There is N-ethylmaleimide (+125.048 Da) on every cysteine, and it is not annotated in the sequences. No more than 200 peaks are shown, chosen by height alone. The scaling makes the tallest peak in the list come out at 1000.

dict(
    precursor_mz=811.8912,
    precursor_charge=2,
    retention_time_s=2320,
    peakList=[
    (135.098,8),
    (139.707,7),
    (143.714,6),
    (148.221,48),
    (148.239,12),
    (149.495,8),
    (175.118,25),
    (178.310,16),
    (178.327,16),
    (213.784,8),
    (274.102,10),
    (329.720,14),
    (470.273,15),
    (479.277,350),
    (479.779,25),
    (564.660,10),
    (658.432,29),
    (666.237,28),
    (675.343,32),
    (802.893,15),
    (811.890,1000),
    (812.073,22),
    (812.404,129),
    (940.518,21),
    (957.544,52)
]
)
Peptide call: SGEYNDPSDLTLRR [0.90]
Mods: none; Molecular formula: C67H107N21O26; Calculated mass: 1621.7696 Da; Precursor error: -1.1 ppm; Intensity explained: 84%; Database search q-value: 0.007; Precursor neutral mass: 1621.768 Da; Order not fixed by the main ion series: S1-E3, Y4-D6, P7-D9, L10-R13
Peak annotations:
mz,ion
175.118,y1+
274.102,b3+
470.273,y8-H2O++
479.277,y8++
479.779,y8++ isotope
658.432,y5+
666.237,b6+
675.343,y11++
802.893,precursor-H2O++
811.890,precursor++
940.518,y8-NH3+
957.544,y8+

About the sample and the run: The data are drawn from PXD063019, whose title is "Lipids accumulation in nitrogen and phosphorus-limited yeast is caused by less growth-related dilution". The study covers Yarrowia lipolytica and Rhodotorula toruloides. The protease here was trypsin. MS2 fragmentation method: HCD.